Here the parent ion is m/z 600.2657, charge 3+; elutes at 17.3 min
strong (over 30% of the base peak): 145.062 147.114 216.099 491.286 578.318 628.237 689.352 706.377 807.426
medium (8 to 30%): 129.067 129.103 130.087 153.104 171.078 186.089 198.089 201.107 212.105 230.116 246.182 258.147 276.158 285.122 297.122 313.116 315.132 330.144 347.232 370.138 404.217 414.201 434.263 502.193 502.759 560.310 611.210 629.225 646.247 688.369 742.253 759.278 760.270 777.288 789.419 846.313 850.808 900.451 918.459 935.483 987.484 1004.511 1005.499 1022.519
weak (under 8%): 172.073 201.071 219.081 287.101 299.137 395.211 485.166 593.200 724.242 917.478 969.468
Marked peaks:
y(6) 578.318
y(8) 807.426
b(2) 145.062
y(7) 706.377
b(3) 216.099
y(1) 147.114
y(7)-17 689.352
y(5) 491.286
b(8)-18 628.237
y(1)-18 129.103
y(10)-18 1004.511
y(10) 1022.519
y(9)-17 918.459
b(8) 646.247
y(10)-17 1005.499
y(1)-17 130.087
QT internal 230.116
b(8)-17 629.225
y(2) 246.182
y(9) 935.483
b(6) 502.193
y(3) 347.232
y(8)-18 789.419
AN internal 186.089
b(3)-18 198.089
b(9)-17 760.270
GA internal 129.067
b(4) 330.144
b(5)-17 370.138
QT-18 internal 212.105
b(9) 777.288
b(9)-18 759.278
y(7)-18 688.369
y(10)-18^2 502.759
y(8)^2 404.217
b(10)-18 846.313
b(4)-17 313.116
y(6)-18 560.310
y(4) 434.263
b(6)-17 485.166
NGD internal 287.101
SM-18 internal 201.071
y(9)-18 917.478
SM internal 219.081
NG internal 172.073
y(8)-18^2 395.211
Potential peptides:
* SGANGDGSMSQTQSGSTVK 99%
Elemental formula: C68H115N23O32S | Monoisotopic mass: 1797.7799 Da | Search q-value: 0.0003 | Neutral mass: 1797.775 Da | Termini: one end was not made by the enzyme

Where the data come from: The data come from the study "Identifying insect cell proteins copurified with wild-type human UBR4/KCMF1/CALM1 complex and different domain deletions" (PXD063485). The sample was taken from Trichoplusia ni. The protease used was trypsin. Which instrument and fragmentation? Orbitrap Exploris 480 and HCD.